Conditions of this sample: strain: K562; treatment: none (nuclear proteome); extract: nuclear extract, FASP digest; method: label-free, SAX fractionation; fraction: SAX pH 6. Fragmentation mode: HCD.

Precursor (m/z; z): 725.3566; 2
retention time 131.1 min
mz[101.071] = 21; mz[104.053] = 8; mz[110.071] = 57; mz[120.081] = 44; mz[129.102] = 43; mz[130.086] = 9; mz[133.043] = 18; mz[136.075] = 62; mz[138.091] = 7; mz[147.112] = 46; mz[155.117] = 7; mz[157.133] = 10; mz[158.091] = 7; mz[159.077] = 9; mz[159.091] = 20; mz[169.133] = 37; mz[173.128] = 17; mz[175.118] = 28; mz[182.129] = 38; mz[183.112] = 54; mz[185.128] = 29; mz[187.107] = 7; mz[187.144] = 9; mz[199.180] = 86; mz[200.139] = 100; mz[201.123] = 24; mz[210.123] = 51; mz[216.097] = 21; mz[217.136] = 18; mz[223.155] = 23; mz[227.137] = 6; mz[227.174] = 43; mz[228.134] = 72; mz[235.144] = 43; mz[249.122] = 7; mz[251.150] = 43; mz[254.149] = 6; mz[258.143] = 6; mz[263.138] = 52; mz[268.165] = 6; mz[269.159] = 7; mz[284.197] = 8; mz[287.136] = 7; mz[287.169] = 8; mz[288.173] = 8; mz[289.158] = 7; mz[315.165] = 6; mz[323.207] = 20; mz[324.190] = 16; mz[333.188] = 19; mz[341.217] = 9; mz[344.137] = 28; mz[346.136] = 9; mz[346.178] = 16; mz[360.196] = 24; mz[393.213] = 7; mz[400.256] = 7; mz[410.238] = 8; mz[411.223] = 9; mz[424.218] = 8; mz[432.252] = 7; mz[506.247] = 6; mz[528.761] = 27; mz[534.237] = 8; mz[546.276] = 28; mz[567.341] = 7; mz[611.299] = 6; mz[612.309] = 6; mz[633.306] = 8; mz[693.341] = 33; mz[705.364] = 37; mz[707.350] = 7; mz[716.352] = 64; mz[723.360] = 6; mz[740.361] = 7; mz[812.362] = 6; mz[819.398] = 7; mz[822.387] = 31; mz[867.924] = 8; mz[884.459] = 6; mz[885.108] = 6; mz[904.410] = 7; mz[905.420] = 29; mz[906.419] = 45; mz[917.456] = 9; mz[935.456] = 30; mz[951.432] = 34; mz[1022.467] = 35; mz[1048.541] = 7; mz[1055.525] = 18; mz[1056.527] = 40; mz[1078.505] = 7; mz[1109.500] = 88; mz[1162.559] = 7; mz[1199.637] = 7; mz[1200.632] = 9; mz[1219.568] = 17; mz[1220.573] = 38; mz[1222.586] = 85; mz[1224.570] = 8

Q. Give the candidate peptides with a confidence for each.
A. QVISAEEFWANR
Assignment confidence: near certain

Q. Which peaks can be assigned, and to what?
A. 175.118 y1 +R; 289.158 y2 +N; 360.196 y3 +A; 546.276 y4 +W; 693.341 y5 +F; 822.387 y6 +E; 951.432 y7 +E; 1022.467 y8 +A; 1109.500 y9 +S; 1222.586 y10 +I; 228.134 b2 +QV; 341.217 b3 +I; 158.091 y1-NH3; 210.123 b2-H2O; 323.207 b3-H2O; 324.190 b3-NH3; 410.238 b4-H2O; 411.223 b4-NH3; 611.299 b6-NH3; 101.071 a1; 200.139 a2; 716.352 prec-H2O^2; 120.081 Imm-F; 159.091 Imm-W

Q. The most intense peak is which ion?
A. You are looking at a2 at m/z 200.139, which corresponds to the first 2 residues (QV), charge 1+, minus CO.